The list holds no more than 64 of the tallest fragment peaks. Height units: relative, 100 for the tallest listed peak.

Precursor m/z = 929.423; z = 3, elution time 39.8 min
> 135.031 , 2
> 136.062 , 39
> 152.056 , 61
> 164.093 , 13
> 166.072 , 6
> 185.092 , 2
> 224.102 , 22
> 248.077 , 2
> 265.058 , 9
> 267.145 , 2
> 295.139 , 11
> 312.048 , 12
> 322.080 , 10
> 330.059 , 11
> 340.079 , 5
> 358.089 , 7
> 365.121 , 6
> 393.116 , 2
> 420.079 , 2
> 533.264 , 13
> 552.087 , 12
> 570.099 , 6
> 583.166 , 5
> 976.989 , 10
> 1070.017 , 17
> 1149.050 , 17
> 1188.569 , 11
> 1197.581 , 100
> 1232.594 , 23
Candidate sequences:
- S(ph)PGAPSAGEAEARPSPSTTPLPDSSPSR - 90%
Modifications: phosphorylation on S1
Explained intensity: 52%
Cleavages seen: 7 of 27
Protein match: NHS-like protein 1 (NHSL1, Q5SYE7)
Residues: 1167-1194
Species: Homo sapiens
Peak assignments:
185.092 int(PS)
224.102 b3-98
265.058 b2
295.139 b4-98
322.080 b3
365.121 a4
393.116 b4
533.264 y5
976.989 y19^2
1070.017 y21^2
1149.050 y23^2
1188.569 y24-18^2
1197.581 y24^2

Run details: organism=Homo sapiens. Sample details: material: cancer cell line. Digestion: trypsin. Acquired on Q Exactive Plus.